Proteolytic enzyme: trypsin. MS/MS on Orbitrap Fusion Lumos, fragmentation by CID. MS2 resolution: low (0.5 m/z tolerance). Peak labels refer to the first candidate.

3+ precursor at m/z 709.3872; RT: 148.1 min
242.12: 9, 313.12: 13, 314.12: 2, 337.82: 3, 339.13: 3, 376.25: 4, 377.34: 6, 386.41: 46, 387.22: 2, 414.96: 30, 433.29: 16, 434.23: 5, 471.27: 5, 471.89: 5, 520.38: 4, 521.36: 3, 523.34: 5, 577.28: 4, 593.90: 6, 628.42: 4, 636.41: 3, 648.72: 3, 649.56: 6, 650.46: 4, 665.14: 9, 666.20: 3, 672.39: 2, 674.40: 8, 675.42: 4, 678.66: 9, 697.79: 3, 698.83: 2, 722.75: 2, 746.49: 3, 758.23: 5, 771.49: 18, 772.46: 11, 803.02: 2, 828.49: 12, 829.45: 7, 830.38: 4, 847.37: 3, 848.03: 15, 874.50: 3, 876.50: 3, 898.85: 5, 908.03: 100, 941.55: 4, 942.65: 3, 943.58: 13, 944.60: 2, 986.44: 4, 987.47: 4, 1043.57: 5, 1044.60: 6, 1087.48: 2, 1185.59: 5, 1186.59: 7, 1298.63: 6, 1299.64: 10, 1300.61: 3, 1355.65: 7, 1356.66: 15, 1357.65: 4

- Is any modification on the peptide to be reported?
  Yes, it carries acetylation on the N-terminus and a TMT 6/10/11-plex tag on K21.

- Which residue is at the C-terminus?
  K, lysine.

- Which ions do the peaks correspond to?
  376.25 [y(1)] | 433.29 [y(2)] | 520.38 [y(3)] | 577.28 [y(4)] | 674.40 [y(5)] | 337.82 [y(5)^2] | 771.49 [y(6)] | 386.41 [y(6)^2] | 828.49 [y(7)] | 414.96 [y(7)^2] | 941.55 [y(8)] | 471.27 [y(8)^2] | 242.12 [b(3)] | 313.12 [b(4)] | 1185.59 [b(13)] | 1298.63 [b(14)] | 1355.65 [b(15)] | 678.66 [b(15)^2] | 434.23 [y(2) isotope] | 675.42 [y(5) isotope] | 772.46 [y(6) isotope] | 829.45 [y(7) isotope]

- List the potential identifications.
  [+42.0106]-AGAAPTTAFGQAVIGPPGSGK[+229.1629] (0.99)

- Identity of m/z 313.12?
  The identity of the m/z 313.12 peak is b(4): the first 4 residues (AGAA), charge 1+.